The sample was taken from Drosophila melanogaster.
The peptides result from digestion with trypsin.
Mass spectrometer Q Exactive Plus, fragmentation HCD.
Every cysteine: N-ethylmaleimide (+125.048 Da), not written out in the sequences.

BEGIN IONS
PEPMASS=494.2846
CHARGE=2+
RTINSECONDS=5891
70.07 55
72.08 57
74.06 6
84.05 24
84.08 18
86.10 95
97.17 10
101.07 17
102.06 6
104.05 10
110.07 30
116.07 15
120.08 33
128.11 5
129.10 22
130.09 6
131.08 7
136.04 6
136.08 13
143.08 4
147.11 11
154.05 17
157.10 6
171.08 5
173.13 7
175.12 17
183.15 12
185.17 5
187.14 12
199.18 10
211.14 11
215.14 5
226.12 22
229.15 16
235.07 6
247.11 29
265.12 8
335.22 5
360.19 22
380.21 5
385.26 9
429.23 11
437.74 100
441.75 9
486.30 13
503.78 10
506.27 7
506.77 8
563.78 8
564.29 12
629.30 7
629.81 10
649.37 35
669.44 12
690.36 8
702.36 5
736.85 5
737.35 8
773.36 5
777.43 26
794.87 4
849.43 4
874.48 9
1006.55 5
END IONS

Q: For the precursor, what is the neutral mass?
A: Neutral mass = 2 × (m/z − 1.00728) = 986.555 Da.

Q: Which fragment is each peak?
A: 70.07 -> imm P | 74.06 -> imm T | 84.05 -> imm Q-NH3 | 86.10 -> imm L/I | 101.07 -> imm Q | 136.08 -> imm Y | 175.12 -> y1 | 183.15 -> a2 | 211.14 -> b2 | 226.12 -> internal-PQ | 247.11 -> internal-YT-H2O | 265.12 -> internal-YT | 380.21 -> y6-H2O²⁺ | 385.26 -> y3 | 429.23 -> y7-NH3²⁺ | 437.74 -> y7²⁺ | 486.30 -> y4 | 649.37 -> y5 | 777.43 -> y6 | 874.48 -> y7

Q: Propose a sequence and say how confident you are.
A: LPQYTPLR
Certainty: high, 99%

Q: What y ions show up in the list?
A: y1, y3, y4, y5, y6 and y7.

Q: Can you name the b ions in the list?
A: b2.

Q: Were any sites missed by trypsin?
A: Count: 0.

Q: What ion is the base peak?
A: The peak at m/z 437.74 comes from y7²⁺, that is, the last 7 residues (PQYTPLR), charge 2+.